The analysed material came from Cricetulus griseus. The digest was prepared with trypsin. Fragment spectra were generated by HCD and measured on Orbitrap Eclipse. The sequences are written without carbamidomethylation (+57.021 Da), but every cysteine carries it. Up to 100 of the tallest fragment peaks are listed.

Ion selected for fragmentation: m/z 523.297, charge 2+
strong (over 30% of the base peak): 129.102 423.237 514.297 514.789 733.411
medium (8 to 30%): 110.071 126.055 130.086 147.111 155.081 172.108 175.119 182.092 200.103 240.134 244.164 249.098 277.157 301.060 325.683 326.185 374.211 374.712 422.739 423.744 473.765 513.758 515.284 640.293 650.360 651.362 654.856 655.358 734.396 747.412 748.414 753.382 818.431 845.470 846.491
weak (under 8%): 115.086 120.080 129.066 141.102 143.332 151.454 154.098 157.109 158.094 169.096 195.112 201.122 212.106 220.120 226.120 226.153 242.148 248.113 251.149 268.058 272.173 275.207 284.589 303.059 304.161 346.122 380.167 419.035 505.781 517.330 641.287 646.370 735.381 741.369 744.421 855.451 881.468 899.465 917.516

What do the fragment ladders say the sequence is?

With m/z 523.297 and charge 2+, the precursor has a neutral mass of 1044.579 Da.

Series: y; read from: C-terminus; start: water plus a proton (19.018):
y1 147.111: +128.093 = K
y2 275.207: +128.096 = K
y4 517.330: +242.123 = a gap consistent with E + L/I, or K + N
y5 646.370: +129.040 = E
y6 733.411: +87.041 = S
y7 846.491: +113.080 = L/I
y8 917.516: +71.025 = A
Subtract the last y ion from the whole peptide (MH+): 128.07 = Q

b series, N-terminal residue first, counted from a proton (1.007):
b2 200.103: +199.096 = a gap consistent with A + Q
b? 899.465: +699.362 = a stretch that the mass alone does not identify
From the last b ion to the whole peptide (MH+ - H2O): 128.11 = K

Result: QALSE[gap 242.123]KK, incomplete where a mass is shown. I and L are not distinguished.

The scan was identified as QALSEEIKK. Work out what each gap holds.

EI weighs 242.127, for the gap of 242.123.
Total: 1044.582 Da calculated, 1044.579 Da from the precursor.

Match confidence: very strong, 99%
Annotation:
y1-H2O 129.102
precursor-H2O++ 514.297
precursor-NH3++ 514.789
y6 733.411
y1 147.111
y7++ 423.744
y7 846.491
b2 200.103
a2 172.108
b2-H2O 182.092
b7-H2O 753.382
y1-NH3 130.086
b6-H2O 640.293
y2 275.207
y5 646.370
y4 517.330
internal SEE 346.122
b8-H2O 881.468
y8 917.516
b6-NH3 641.287
b8 899.465